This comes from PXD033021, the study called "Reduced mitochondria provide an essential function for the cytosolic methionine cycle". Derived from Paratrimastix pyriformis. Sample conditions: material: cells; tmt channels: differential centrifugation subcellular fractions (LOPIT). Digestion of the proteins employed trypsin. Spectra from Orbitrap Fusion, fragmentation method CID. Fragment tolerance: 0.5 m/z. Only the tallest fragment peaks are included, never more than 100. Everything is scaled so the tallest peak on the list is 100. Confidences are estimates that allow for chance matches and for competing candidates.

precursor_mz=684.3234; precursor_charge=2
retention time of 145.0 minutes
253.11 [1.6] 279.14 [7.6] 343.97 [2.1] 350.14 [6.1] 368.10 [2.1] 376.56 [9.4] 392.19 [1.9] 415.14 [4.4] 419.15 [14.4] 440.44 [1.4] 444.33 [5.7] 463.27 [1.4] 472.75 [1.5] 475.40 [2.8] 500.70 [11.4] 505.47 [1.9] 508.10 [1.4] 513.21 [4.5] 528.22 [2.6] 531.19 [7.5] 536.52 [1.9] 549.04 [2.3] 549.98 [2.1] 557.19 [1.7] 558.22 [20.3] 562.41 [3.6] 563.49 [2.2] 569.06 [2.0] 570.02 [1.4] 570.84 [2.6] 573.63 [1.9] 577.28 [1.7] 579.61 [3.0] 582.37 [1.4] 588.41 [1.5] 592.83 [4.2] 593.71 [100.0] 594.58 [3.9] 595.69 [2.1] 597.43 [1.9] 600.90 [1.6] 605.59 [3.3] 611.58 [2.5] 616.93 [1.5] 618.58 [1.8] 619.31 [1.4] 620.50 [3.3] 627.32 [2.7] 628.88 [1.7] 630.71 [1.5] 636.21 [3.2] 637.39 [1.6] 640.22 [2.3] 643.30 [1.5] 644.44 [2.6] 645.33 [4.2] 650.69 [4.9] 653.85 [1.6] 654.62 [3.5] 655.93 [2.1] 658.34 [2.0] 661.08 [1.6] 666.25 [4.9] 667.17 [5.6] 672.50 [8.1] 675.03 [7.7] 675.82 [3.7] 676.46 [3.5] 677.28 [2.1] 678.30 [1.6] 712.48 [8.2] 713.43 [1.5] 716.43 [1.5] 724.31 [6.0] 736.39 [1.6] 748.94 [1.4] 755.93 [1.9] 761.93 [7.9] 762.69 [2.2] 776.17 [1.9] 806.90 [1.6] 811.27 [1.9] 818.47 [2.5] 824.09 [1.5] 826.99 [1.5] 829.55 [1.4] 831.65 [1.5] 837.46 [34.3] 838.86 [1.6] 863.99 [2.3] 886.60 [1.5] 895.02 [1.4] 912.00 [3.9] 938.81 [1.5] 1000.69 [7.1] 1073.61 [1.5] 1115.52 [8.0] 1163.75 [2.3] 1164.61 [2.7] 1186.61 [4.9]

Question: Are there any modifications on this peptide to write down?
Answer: Yes. Mods: a TMT 6/10/11-plex tag on the N-terminus.

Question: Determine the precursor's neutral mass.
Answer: Neutral mass: 1366.632 Da; formula: (m/z − 1.00728) × 2.

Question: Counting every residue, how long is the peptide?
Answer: 9 amino acid residues.

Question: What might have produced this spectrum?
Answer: {"[+229.1629]-DFTMIYDAY": 0.99}

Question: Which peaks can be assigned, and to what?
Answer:
368.10 → y3
531.19 → y4
644.44 → y5
724.31 → b4
837.46 → b5
1115.52 → b7
1186.61 → b8
350.14 → y3-H2O
513.21 → y4-H2O

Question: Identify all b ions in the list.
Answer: b4, b5, b7 and b8.